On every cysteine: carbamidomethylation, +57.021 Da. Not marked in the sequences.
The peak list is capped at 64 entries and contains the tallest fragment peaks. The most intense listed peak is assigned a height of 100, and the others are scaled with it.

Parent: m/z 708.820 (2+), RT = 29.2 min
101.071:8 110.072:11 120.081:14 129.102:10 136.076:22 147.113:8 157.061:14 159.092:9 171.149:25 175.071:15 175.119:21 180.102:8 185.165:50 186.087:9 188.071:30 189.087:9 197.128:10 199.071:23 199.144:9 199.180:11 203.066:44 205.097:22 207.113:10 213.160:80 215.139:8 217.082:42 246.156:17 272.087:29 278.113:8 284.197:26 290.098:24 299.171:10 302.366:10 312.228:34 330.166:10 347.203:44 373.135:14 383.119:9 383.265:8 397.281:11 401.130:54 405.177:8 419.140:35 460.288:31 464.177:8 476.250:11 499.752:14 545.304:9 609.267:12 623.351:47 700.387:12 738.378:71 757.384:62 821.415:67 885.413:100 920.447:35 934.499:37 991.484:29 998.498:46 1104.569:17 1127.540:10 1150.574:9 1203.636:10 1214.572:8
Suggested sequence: SDSEIM(ox)DYLTAR
Match confidence: 0.99
Mods: oxidation on M6 | Theoretical neutral mass: 1415.6239 Da | Share of listed intensity explained: 56% | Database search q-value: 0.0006 | Precursor neutral mass: 1415.625 Da | Stretches of unproven order: S1-D2
Assigned peaks: 136.076 (Imm-Y), 175.071 (a2), 175.119 (y1), 189.087 (int SE-CO), 197.128 (int LT-H2O), 199.071 (int SE-H2O), 203.066 (b2), 215.139 (int LT), 217.082 (int SE), 246.156 (y2), 272.087 (b3-H2O), 290.098 (b3), 330.166 (int SEI), 347.203 (y3), 401.130 (b4-H2O), 419.140 (b4), 460.288 (y4), 499.752 (y8^2), 623.351 (y5), 738.378 (y6), 821.415 (y7-CH4SO), 885.413 (y7), 934.499 (y8-CH4SO), 998.498 (y8), 1127.540 (y9), 1150.574 (y10-CH4SO), 1214.572 (y10)
Apparently also in the isolation window: VIVLAYPDQNGVK/2 at m/z 708.40, with 147.113 (y1), 213.160 (b2), 312.228 (b3), 545.304 (y5), 757.384 (y7), 920.447 (y8), 991.484 (y9), 1104.569 (y10), 1203.636 (y11)

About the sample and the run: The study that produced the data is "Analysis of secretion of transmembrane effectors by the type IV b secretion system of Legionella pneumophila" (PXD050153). Origin (species): Legionella pneumophila. The study asks how transmembrane-domain effectors of Legionella pneumophila are secreted by the type IVb (Dot/Icm) secretion system. Bacterial crude membranes were separated on a sucrose density gradient into 12 fractions, and fractions were analysed by in-gel digestion and LC-MS/MS to profile effector localisation. Some inner membrane samples were urea-extracted before analysis. Proteins were digested with trypsin. Acquired on Q Exactive with HCD.